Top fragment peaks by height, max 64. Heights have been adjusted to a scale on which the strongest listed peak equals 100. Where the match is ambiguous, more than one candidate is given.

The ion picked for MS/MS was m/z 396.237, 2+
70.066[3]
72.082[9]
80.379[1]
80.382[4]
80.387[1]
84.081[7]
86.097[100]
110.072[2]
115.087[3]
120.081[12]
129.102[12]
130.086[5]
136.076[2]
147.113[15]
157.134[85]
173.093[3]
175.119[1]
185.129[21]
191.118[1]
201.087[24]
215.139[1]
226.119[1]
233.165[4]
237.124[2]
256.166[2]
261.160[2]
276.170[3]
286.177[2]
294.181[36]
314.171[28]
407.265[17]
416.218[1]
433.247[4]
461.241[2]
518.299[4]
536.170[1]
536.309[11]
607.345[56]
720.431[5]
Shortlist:
1. AIAIFEK	55%
2. AIAIEFK	30%
Annotation (top candidate): {"84.081": "imm K-NH3", "86.097": "imm L/I", "120.081": "imm F", "129.102": "y1-H2O", "130.086": "y1-NH3", "147.113": "y1", "157.134": "a2", "185.129": "b2", "233.165": "int(IF-CO)", "256.166": "b3", "261.160": "int(IF)", "461.241": "int(AIFE)", "518.299": "y4-H2O", "536.309": "y4", "607.345": "y5", "720.431": "y6"}

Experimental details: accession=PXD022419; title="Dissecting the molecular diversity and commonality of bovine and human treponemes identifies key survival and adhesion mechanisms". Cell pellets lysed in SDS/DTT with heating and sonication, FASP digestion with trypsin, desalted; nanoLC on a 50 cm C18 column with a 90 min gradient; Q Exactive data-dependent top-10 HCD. Sample conditions: organism: Treponema phagedenis; material: cell pellet. Cleaved with trypsin. The instrument in this experiment was Q Exactive.